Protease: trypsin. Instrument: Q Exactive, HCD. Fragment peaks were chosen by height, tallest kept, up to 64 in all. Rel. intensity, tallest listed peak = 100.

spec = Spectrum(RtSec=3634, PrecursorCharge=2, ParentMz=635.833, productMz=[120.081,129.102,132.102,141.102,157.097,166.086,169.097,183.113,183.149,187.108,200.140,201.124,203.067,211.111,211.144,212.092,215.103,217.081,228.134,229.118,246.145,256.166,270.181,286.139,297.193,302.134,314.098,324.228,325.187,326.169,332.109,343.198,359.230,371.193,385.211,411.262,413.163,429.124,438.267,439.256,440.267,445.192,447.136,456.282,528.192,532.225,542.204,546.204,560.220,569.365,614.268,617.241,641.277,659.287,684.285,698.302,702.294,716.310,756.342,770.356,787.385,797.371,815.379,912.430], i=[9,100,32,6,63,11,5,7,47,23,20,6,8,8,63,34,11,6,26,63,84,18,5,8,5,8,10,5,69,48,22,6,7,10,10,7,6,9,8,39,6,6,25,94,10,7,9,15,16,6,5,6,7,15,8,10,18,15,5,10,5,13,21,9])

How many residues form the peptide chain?
12 residues.

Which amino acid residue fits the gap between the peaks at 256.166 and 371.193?
The residue matching the gap of 115.027 is aspartate (D), residue mass 115.027.

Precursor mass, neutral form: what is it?
Using (m/z − 1.00728) × 2, the mass is 1269.651 Da.

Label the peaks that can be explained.
129.102 (a2); 132.102 (y1); 157.097 (b2); 183.149 (internal LP-CO); 187.108 (internal VD-CO); 203.067 (internal DS); 211.144 (internal LP); 215.103 (internal VD); 217.081 (internal SE); 228.134 (y2-H2O); 229.118 (y2-NH3); 246.145 (y2); 256.166 (b3); 302.134 (internal VDS); 314.098 (internal DSE-H2O); 324.228 (internal LPL); 325.187 (internal PLN); 326.169 (internal DLP); 332.109 (internal DSE); 343.198 (a4); 359.230 (y3); 371.193 (b4); 439.256 (y4-NH3); 445.192 (internal SEDL); 447.136 (internal DSED); 456.282 (y4); 569.365 (y5); 684.285 (b7-H2O); 702.294 (b7); 787.385 (a8); 797.371 (b8-H2O); 815.379 (b8); 912.430 (b9)

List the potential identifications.
GVVDSEDLPLNL (confidence 0.99)

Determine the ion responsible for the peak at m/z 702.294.
The peak at m/z 702.294 is assigned to b7, which represents the first 7 residues (GVVDSED), charge 1+.

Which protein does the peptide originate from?
Histidine kinase/HSP90-like ATPase domain-containing protein (BJF96_g10073, A0AA44W839), residues 361 to 372; number of other genes with the same peptide: 1.

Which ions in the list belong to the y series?
y1, y2, y3, y4 and y5.

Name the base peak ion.
m/z: 129.102 | Ion: a2 | Description: the first 2 residues (GV), charge 1+, minus CO